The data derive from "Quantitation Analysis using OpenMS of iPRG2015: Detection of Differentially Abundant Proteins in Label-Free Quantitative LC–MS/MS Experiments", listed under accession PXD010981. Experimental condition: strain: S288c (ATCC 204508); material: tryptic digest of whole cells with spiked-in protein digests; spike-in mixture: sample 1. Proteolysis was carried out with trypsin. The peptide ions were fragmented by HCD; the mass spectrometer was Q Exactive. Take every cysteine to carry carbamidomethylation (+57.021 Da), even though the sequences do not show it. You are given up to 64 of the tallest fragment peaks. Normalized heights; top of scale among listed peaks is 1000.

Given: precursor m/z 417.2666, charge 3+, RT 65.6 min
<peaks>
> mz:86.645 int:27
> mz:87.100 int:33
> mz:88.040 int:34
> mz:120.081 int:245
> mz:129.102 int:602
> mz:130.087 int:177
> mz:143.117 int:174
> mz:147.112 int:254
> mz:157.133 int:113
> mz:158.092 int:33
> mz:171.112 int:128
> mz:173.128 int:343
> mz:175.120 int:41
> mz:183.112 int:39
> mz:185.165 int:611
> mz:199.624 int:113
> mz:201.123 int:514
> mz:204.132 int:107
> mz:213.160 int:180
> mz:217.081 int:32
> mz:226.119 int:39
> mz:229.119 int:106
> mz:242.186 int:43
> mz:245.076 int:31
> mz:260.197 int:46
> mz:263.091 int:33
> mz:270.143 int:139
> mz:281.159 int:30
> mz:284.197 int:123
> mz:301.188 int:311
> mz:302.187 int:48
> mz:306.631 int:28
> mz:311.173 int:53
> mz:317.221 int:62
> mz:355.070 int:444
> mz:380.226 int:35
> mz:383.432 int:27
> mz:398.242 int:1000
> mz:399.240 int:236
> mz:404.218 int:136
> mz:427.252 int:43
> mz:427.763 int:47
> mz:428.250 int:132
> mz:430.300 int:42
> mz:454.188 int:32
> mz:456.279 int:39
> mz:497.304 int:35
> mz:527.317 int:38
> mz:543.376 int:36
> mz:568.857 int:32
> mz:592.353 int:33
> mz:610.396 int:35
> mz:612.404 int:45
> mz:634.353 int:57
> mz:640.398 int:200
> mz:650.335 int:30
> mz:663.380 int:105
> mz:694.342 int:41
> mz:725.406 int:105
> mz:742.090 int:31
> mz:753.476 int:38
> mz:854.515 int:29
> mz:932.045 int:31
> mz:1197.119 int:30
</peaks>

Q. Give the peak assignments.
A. imm. D (88.040), y1-H2O (129.102), y1-NH3 (130.087), internal VA-CO (143.117), y1 (147.112), internal VA (171.112), a2 (185.165), y4++ (199.624), internal DI-CO (201.123), y2 (204.132), b2 (213.160), internal DI (229.119), internal LK (242.186), b3 (284.197), y3 (301.188), y4-H2O (380.226), y4 (398.242), internal ALKD (428.250), internal KDIV (456.279), y5 (497.304), y11++ (568.857), y6 (610.396), a6 (612.404), b6 (640.398), y7 (725.406), b7 (753.476)

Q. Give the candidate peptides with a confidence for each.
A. IVALKDIVPPGK
Match probability: 99%

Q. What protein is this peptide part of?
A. Mitochondrial import receptor subunit TOM22 (TOM22, P49334), residues 62 to 73.

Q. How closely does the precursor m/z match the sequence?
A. By calculation the m/z is 417.2675, which means an error of -2.1 ppm.